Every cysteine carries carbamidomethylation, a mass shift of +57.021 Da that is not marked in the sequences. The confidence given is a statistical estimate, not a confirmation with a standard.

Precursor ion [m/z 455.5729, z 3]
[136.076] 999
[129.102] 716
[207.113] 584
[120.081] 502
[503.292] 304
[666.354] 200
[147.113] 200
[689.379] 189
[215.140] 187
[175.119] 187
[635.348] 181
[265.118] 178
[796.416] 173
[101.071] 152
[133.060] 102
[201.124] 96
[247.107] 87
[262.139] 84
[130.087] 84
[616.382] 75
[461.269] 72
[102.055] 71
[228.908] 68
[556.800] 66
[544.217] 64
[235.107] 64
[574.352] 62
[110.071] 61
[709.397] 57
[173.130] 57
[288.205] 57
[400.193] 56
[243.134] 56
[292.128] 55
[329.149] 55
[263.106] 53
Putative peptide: AYQEALDIAKDK - confident
Monoisotopic mass: 1363.6983 Da
Share of listed intensity explained: 53%
Backbone bonds with an ion: 6 of 11
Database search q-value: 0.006
Source protein: 14-3-3-like protein 1 (par-5, P41932)
Location: 149-160
Organism: Caenorhabditis elegans
Neutral mass: 1363.697 Da
Residues the ladder does not order: A1-Y2, Q3-L6, A9-K10
Fragment ions: 147.11 (y1) | 262.14 (y2) | 461.27 (y4) | 574.35 (y5) | 689.38 (y6) | 235.11 (b2) | 129.10 (y1-H2O) | 130.09 (y1-NH3) | 556.80 (y10-H2O²⁺) | 207.11 (a2) | 101.07 (Q immonium) | 102.06 (E immonium) | 136.08 (Y immonium)

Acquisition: Organism of origin: Caenorhabditis elegans. Sample conditions: material: whole animals, neuronal proteins labelled by TurboID; genotype: pan-neuronal pkc-1(A160E) gain of function; pan-neuronal TurboID; time: young adult; extract: streptavidin-enriched proteins, total peptides. Digestion was done with trypsin. Peptides were fragmented with HCD and the spectra were recorded on Q Exactive HF.